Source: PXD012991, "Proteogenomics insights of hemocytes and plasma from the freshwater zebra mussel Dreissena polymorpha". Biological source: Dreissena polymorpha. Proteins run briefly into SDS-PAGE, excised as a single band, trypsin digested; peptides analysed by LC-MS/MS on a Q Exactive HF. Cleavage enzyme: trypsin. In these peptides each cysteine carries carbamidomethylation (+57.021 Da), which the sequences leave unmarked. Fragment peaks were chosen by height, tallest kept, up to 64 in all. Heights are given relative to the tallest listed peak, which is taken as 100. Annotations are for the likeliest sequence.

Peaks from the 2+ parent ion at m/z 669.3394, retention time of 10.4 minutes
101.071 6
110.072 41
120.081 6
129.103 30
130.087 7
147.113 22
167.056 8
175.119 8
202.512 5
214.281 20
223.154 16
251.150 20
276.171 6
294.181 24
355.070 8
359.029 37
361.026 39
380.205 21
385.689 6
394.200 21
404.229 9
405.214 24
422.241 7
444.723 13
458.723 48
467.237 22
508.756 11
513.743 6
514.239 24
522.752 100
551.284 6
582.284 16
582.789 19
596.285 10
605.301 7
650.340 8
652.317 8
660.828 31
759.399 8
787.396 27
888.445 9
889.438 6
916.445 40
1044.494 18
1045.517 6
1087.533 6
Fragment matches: 147.11 = y1; 294.18 = y2; 422.24 = y3; 551.28 = y4; 1087.53 = y8; 251.15 = b2; 650.34 = b5; 787.40 = b6; 394.20 = b6^2+; 916.45 = b7; 458.72 = b7^2+; 1044.49 = b8; 522.75 = b8^2+; 596.29 = b9^2+; 129.10 = y1-H2O; 130.09 = y1-NH3; 276.17 = y2-H2O; 404.23 = y3-H2O; 405.21 = y3-NH3; 385.69 = b6-NH3^2+; 513.74 = b8-H2O^2+; 514.24 = b8-NH3^2+; 223.15 = a2; 759.40 = a6; 888.45 = a7; 660.83 = precursor-NH3^2+; 101.07 = imm Q; 110.07 = imm H; 120.08 = imm F
Possible sequences:
1) HLRENHEQFK (confident, 99%)
Calculated monoisotopic mass: 1336.6636 Da
Precursor mass error: +0.5 ppm
Share of listed intensity explained: 70%